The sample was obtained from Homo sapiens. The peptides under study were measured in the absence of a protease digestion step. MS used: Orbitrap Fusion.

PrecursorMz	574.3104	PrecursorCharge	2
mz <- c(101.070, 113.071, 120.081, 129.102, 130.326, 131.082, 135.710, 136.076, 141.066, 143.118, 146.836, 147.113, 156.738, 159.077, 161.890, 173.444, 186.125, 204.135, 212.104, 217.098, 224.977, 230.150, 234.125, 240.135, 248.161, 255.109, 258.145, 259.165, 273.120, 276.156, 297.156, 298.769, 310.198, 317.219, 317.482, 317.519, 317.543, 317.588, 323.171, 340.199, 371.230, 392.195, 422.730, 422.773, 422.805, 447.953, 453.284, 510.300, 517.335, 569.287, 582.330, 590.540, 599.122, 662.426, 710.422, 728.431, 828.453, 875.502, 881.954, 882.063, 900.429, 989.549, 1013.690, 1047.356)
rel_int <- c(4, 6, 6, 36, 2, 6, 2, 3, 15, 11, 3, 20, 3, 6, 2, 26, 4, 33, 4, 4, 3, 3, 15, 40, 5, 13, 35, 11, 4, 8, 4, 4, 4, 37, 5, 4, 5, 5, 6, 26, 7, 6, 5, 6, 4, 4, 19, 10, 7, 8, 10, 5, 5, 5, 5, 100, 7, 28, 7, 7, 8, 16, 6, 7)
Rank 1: GTNFPNKIEK (secure)
PTMs: none | Formula: C51H82N14O16 | Theoretical neutral mass: 1146.6033 Da | Mass error: +2.5 ppm | From protein: Mitochondrial intermediate peptidase (MIPEP, Q99797)
Peak labels:
120.081,Imm-F
129.102,y1-H2O+
131.082,a2+
141.066,b2-H2O+
147.113,y1+
159.077,b2+
255.109,b3-H2O+
258.145,y2-H2O+
273.120,b3+
276.156,y2+
340.199,int. PNK
371.230,y3-H2O+
453.284,int. PNKI
517.335,y4+
582.330,int. PNKIE
710.422,y6-H2O+
728.431,y6+
875.502,y7+
989.549,y8+